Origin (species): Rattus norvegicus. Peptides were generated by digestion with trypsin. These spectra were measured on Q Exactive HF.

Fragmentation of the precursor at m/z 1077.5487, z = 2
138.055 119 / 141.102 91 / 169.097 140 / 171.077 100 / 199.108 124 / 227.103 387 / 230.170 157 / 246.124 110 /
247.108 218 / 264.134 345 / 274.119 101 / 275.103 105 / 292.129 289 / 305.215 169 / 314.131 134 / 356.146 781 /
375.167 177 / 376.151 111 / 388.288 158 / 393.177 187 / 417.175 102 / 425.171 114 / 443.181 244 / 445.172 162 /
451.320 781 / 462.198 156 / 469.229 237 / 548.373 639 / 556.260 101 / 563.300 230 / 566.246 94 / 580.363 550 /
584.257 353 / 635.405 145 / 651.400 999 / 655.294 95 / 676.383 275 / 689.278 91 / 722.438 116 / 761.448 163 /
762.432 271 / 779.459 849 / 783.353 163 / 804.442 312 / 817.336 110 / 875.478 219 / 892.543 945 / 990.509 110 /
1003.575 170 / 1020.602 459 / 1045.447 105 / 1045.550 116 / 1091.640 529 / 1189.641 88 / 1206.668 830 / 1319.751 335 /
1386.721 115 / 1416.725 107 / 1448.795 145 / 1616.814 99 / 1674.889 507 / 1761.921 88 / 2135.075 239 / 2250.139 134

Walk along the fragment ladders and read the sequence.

The precursor appears at m/z 1077.5487 with charge 2+; its neutral mass is 2153.083 Da.

y series from the C-terminal end, starting value H2O + H+ (19.018):
y1 451.320: +432.302 = K(+304.21)
y2 580.363: +129.043 = E
y3 651.400: +71.037 = A
y4 779.459: +128.059 = Q
y5 892.543: +113.084 = L/I
y6 1020.602: +128.059 = Q
y7 1091.640: +71.038 = A
y8 1206.668: +115.028 = D
y9 1319.751: +113.083 = L/I
y10 1448.795: +129.044 = E
y12 1674.889: +226.094 = possibly E + P (order not shown)
y13 1761.921: +87.032 = S
From the last y ion to the intact peptide (MH+): 392.17 = a gap that this step does not resolve

Reading the b ions from the N-terminus, with a proton (1.007) as the start:
b2 292.129: +291.122 = possibly Q + Y (order not shown)
b3 393.177: +101.048 = T

Combined: [gap 291.122]TS[gap 226.094]ELDAQLQAEK(+304.21). These steps give only the mass of each gap. L stands for leucine or isoleucine, which have the same mass.

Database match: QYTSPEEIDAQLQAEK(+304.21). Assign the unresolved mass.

291.122 Da is QY, whose residues add up to 291.122.
226.094 Da is PE, whose residues add up to 226.095.
Its calculated mass is 2153.081 Da, and the precursor gives 2153.083.

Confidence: 0.99
Fragment matches: 651.400 [y3], 892.543 [y5], 779.459 [y4], 1206.668 [y8], 451.320 [y1], 356.146 [int. PEE], 580.363 [y2], 1091.640 [y7], 1674.889 [y12], 1020.602 [y6], 227.103 [int. PE], 584.257 [int. PEEID], 264.134 [a2], 1319.751 [y9], 292.129 [b2], 762.432 [y4-17], 443.181 [int. SPEE], 469.229 [int. PEEI], 393.177 [b3], 375.167 [b3-18], 1003.575 [y6-17], 305.215 [cleaved tag], 761.448 [y4-18], 462.198 [b4-18], 1448.795 [y10], 199.108 [int. PE-28], 376.151 [b3-17], 817.336 [b7-18], 275.103 [b2-17], 1045.447 [b9-18], 274.119 [b2-18], 655.294 [int. PEEIDA], 689.278 [b6-17], 1761.921 [y13], 1189.641 [y8-17]